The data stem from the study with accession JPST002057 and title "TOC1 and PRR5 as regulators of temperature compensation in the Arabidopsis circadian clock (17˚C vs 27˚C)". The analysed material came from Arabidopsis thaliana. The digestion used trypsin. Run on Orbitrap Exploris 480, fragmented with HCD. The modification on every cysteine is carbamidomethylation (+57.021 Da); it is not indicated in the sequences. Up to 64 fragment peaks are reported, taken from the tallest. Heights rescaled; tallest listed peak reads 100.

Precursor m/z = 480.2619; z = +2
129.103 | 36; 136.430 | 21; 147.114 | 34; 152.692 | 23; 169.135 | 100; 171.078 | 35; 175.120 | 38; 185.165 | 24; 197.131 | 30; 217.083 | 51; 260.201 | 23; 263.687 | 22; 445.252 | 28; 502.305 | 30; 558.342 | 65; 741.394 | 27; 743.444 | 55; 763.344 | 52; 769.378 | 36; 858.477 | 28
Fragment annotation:
y1 147.11
y2 260.20
y4 502.31
y6 743.44
y7 858.48
b2 217.08
y1-H2O 129.10
Putative peptide: TDLQNQLK
ID confidence: 99%
Lower-ranked matches: none
Molecular formula: C40H70N12O15; Precursor mass error: +0.9 ppm